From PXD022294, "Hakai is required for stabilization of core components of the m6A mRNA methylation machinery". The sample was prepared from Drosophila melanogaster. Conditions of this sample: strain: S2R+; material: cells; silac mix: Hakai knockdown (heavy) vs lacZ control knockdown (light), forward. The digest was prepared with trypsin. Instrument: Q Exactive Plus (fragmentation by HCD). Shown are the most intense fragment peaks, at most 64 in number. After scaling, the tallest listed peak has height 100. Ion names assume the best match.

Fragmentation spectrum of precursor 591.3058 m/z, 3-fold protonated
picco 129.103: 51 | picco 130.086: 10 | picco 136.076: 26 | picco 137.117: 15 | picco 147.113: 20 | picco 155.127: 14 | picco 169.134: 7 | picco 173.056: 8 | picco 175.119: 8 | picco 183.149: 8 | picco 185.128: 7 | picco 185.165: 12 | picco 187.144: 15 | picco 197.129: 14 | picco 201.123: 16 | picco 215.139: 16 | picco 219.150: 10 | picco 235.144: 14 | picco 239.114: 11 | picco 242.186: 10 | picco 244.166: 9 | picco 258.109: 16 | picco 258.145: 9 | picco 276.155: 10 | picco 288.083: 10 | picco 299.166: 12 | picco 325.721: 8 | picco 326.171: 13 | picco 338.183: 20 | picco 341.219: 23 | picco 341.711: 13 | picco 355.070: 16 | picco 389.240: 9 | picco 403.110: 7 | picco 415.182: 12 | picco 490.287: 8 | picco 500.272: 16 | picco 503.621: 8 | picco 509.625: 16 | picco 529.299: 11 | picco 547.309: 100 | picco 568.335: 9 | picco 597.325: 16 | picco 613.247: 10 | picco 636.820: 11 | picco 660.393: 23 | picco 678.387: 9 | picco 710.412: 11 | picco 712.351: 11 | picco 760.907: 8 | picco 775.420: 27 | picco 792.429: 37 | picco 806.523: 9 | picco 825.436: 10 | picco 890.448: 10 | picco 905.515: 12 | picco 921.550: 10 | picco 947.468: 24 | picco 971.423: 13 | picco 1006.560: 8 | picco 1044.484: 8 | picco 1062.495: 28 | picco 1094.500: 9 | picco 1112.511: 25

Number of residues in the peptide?
The peptide has 16 residues.

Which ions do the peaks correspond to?
- y1-H2O+, 129.103
- y1-NH3+, 130.086
- y1+, 147.113
- int. DG, 173.056
- int. TL-CO, 187.144
- int. TL-H2O, 197.129
- int. TL, 215.139
- b2+, 242.186
- y2-H2O+, 258.145
- y2+, 276.155
- int. DGD, 288.083
- b5++, 299.166
- int. PLD, 326.171
- y3+, 389.240
- int. DGDD, 403.110
- y4+, 490.287
- b4+, 500.272
- y5-H2O+, 529.299
- y5+, 547.309
- b5+, 597.325
- int. PLDGDD, 613.247
- y12++, 636.820
- y6+, 660.393
- b6+, 710.412
- y7+, 775.420
- b7+, 825.436
- y8+, 890.448
- y9+, 947.468
- y10-H2O+, 1044.484
- y10+, 1062.495
- b10-H2O+, 1094.500
- b10+, 1112.511

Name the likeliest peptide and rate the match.
IKEEPLDGDDIGTLQ[Deamidated]K (99%)

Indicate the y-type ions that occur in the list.
y1, y2, y3, y4, y5, y6, y7, y8, y9, y10 and y12.

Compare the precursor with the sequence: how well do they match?
Calculated m/z 591.3035 implies an error of +3.9 ppm.

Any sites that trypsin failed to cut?
1 (after K2).